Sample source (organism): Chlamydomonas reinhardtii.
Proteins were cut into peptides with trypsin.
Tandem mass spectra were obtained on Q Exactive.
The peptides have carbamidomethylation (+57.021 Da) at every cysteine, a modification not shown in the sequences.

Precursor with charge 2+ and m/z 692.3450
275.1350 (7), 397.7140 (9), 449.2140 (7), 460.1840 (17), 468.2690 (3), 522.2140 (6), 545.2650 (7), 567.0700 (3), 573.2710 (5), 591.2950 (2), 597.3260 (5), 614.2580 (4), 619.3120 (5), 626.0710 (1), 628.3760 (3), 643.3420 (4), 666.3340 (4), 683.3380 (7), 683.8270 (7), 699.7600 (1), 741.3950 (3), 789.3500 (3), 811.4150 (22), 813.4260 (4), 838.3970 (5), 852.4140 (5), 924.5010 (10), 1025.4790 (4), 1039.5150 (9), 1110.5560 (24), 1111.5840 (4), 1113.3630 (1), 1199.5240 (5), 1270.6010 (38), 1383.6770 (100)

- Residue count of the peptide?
  12 residues.

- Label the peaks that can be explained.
  - 468.2690: y4
- 811.4150: y7
- 924.5010: y8
- 1039.5150: y9
- 1110.5560: y10
- 1270.6010: y11
- 460.1840: b4
- 573.2710: b5
- 666.3340: y6-NH3
- 683.3380: parent-H2O++
- 683.8270: parent-NH3++
- 1383.6770: parent

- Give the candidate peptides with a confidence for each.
  LCADIQSQHGVR
Confidence: 0.99
Also possible: none found

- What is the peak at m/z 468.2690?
  That's y4 at m/z 468.2690, in other words the last 4 residues (HGVR), charge 1+.

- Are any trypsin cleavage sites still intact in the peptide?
  There are none.

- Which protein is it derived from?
  3-oxoacyl-[acyl-carrier-protein] reductase (CHLRE_12g495850v5, A8JDL8), residues 51 to 62.